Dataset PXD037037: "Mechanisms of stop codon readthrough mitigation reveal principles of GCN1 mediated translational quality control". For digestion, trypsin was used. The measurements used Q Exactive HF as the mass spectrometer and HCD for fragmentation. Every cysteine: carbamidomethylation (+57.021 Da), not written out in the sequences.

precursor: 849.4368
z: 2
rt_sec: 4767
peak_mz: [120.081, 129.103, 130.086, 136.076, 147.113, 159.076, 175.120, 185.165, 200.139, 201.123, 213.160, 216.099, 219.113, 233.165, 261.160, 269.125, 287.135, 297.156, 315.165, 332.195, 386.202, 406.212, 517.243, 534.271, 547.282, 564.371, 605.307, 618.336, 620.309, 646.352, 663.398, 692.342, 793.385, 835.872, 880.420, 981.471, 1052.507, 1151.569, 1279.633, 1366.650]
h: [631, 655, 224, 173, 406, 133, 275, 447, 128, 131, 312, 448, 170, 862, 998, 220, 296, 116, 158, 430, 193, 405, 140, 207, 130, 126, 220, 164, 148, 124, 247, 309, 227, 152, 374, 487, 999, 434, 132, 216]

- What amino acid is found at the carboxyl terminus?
  K, that is, lysine.

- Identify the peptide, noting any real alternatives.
  LFASQVATSTSAQCVK 90%

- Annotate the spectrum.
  {"y10": 1052.507, "b2": 261.160, "a2": 233.165, "y1-18": 129.103, "F immonium": 120.081, "y9": 981.471, "internal-SQ": 216.099, "y11": 1151.569, "b3": 332.195, "y1": 147.113, "y3": 406.212, "y8": 880.420, "y6": 692.342, "internal-ASQ": 287.135, "y7": 793.385, "y1-17": 130.086, "internal-ASQ-18": 269.125, "y5": 605.307, "y13": 1366.650, "y4": 534.271, "internal-ASQV": 386.202, "internal-FA": 219.113, "internal-SQV": 315.165, "y4-17": 517.243, "internal-AS": 159.076, "y12": 1279.633, "b5": 547.282, "b6": 646.352, "internal-SQV-18": 297.156}

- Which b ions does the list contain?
  b2, b3, b5 and b6.

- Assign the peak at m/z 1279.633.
  The peak at m/z 1279.633 comes from y12, that is, the last 12 residues (QVATSTSAQCVK), charge 1+.

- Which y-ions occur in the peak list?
  y1, y3, y4, y5, y6, y7, y8, y9, y10, y11, y12 and y13.

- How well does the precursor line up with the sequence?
  By calculation the m/z is 849.4300, which means an error of +8.0 ppm.